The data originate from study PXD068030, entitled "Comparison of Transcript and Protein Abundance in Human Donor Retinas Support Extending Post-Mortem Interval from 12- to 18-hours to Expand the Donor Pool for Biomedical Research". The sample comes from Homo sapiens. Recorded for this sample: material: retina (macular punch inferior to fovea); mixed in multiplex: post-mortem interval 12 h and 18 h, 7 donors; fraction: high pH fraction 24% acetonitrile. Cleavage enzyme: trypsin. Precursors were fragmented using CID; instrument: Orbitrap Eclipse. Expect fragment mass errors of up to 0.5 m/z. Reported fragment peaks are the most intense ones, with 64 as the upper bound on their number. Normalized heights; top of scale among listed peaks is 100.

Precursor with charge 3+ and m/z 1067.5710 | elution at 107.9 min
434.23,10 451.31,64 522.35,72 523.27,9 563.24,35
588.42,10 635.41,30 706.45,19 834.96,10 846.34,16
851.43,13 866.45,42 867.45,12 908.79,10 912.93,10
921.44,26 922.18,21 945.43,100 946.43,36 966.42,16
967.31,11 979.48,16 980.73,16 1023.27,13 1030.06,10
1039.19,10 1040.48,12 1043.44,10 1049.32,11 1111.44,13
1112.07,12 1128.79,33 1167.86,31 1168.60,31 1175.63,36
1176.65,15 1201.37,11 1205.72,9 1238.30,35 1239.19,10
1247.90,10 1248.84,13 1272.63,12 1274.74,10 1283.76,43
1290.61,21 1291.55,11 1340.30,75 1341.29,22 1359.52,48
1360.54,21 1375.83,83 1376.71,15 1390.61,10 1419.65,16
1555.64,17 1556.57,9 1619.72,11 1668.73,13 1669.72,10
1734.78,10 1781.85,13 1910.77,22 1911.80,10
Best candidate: [+304.2071]-EEPWVDPN[+0.9840]SPVLLEDPVLC[+57.0215]ALAK[+304.2071] (prob. 0.95)
Modified residues: a TMTpro tag on the N-terminus, deamidation on N8, carbamidomethylation on C19 and a TMTpro tag on K23
Molecular formula: C133[13C]14H232N28[15N]4O44S
Calculated monoisotopic mass: 3199.6972 Da
Precursor mass error: -1.9 ppm
Bonds covered: 16 of 22
Peaks accounted for:
b1: 434.23
y1: 451.31
y2: 522.35
y2 13C: 523.27
b2: 563.24
y8++: 588.42
y3: 635.41
y4: 706.45
b12++: 834.96
b4: 846.34
y5: 866.45
y5 13C: 867.45
y14-NH3++ or y14-H2O++: 912.93
y14++: 921.44
b5: 945.43
b5 13C: 946.43
y6: 979.48
b17++: 1111.44
y18++: 1128.79
b18++: 1167.86
y8: 1175.63
y8 13C: 1176.65
b8 or y9-H2O: 1272.63
b20-H2O++: 1274.74
b20++: 1283.76
y9: 1290.61
y9 13C: 1291.55
b21++: 1340.30
b9: 1359.52
b9 13C: 1360.54
b22++: 1375.83
y10: 1419.65
b11: 1555.64
b11 13C: 1556.57
b12: 1668.73
b12 13C: 1669.72
b13: 1781.85
b14: 1910.77
b14 13C: 1911.80